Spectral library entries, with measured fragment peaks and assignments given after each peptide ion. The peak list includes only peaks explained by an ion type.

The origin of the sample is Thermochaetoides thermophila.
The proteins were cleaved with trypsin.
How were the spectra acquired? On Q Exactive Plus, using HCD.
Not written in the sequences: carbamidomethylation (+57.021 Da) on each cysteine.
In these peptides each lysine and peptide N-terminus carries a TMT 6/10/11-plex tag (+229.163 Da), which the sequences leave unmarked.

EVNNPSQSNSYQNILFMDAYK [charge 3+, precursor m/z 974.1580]
101.070 / 34 (imm(Q))
120.080 / 52 (imm(F))
136.075 / 124 (imm(Y))
200.138 / 37 (internal NI-28)
202.082 / 50 (internal SN)
228.134 / 61 (internal NI)
230.170 / 203 (cleaved tag)
233.164 / 33 (internal LF-28)
243.108 / 73 (internal QN)
261.159 / 38 (internal LF)
271.103 / 42 (internal SNS-18)
289.113 / 36 (internal SNS)
292.128 / 69 (internal YQ)
356.191 / 68 (internal QNI)
359.212 / 76 (b1)
376.275 / 469 (y1)
394.142 / 39 (internal FMD)
406.170 / 54 (internal YQN)
458.280 / 111 (b2)
493.205 / 41 (internal NSYQ)
519.255 / 29 (internal YQNI)
539.338 / 431 (y2)
544.328 / 30 (a3)
572.323 / 231 (b3)
601.257 / 27 (internal PSQSNS)
610.375 / 547 (y3)
658.371 / 119 (a4)
669.340 / 36 (b4-17)
686.366 / 999 (b4)
725.402 / 490 (y4)
783.421 / 77 (b5)
842.457 / 46 (a6)
852.440 / 76 (b6-18)
853.431 / 43 (b6-17)
856.442 / 559 (y5)
870.450 / 297 (b6)
970.513 / 83 (a7)
980.496 / 116 (b7-18)
998.508 / 473 (b7)
1003.510 / 799 (y6)
1067.531 / 42 (b8-18)
1085.540 / 192 (b8)
1098.578 / 38 (y7-18)
1116.593 / 715 (y7)
1181.573 / 28 (b9-18)
1182.556 / 47 (b9-17)
1199.582 / 178 (b9)
1229.677 / 102 (y8)
1268.597 / 68 (b10-18)
1286.613 / 157 (b10)
1343.720 / 80 (y9)
1421.691 / 26 (a11)
1431.667 / 30 (b11-18)
1432.655 / 42 (b11-17)
1449.681 / 117 (b11)
1471.779 / 26 (y10)
1577.735 / 30 (b12)
Est. probability: 0.99

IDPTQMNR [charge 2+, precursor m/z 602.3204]
104.053 / 19 (imm(M))
112.087 / 24 (imm(R-17))
158.092 / 22 (y1-17)
175.118 / 133 (y1)
230.170 / 215 (cleaved tag)
272.135 / 49 (y2-17)
289.161 / 11 (y2)
315.258 / 73 (a1)
327.165 / 15 (internal PTQ)
343.253 / 89 (b1)
403.174 / 21 (y3-17)
458.280 / 672 (b2)
548.257 / 10 (y4)
555.333 / 13 (b3)
593.314 / 35 (parent-18^2+)
593.809 / 61 (parent-17^2+)
628.383 / 15 (a4)
638.370 / 32 (b4-18)
656.380 / 68 (b4)
728.349 / 29 (y6-18)
729.334 / 66 (y6-17)
746.360 / 999 (y6)
756.443 / 23 (a5)
784.439 / 120 (b5)
844.362 / 14 (y7-17)
861.386 / 95 (y7)
887.485 / 14 (a6)
915.479 / 48 (b6)
1001.526 / 10 (a7)
1029.520 / 47 (b7)
Est. probability: 0.99